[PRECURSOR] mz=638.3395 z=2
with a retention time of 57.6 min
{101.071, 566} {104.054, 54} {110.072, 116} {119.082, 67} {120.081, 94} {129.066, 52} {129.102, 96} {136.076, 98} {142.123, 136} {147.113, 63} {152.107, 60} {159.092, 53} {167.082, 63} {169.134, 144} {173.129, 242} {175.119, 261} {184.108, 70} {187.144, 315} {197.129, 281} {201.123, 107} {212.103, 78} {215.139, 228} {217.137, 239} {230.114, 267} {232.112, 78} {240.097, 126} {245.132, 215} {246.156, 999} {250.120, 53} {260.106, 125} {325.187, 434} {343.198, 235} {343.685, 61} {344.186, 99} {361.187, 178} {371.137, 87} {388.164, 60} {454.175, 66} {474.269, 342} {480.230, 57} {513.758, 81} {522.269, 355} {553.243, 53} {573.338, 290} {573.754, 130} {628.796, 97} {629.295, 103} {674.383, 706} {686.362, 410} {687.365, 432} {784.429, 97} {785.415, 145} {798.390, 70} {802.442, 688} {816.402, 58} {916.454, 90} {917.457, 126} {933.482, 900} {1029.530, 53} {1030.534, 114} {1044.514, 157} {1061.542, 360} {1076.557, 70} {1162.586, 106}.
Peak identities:
- y1, 175.119
- y2, 246.156
- y3, 361.187
- y4, 474.269
- y5, 573.338
- y6, 674.383
- y7, 802.442
- y8, 933.482
- y9, 1061.542
- y10, 1162.586
- b2, 215.139
- b3, 343.198
- y7-H2O, 784.429
- y7-NH3, 785.415
- y8-NH3, 916.454
- y9-NH3, 1044.514
- y9-H2O²⁺, 522.269
- b2-H2O, 197.129
- b3-H2O, 325.187
- a2, 187.144
- internal TV-CO, 173.129
- internal TV, 201.123
- internal TQ-H2O, 212.103
- internal TQ, 230.114
- internal QM-CO, 232.112
- internal QM, 260.106
- internal QMQ, 388.164
- imm(Q), 101.071
- imm(M), 104.054
Ranking:
1. LTQMQTVLDAR (confidence 99%)
Formula: C53H94N16O18S
Calculated mass: 1274.6653 Da
Error: -0.6 ppm
Matched intensity: 69%
Cleavages seen: 10 of 10
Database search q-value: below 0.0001
Order not shown by the fragments: none

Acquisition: Sample origin: Methylocystis hydrogenophila. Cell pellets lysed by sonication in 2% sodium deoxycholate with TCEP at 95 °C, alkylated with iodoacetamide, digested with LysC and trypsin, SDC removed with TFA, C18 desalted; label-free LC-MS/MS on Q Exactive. Conditions of this sample: strain: SC2; material: cells. Digestion of the proteins employed trypsin. Instrument for these spectra: Q Exactive.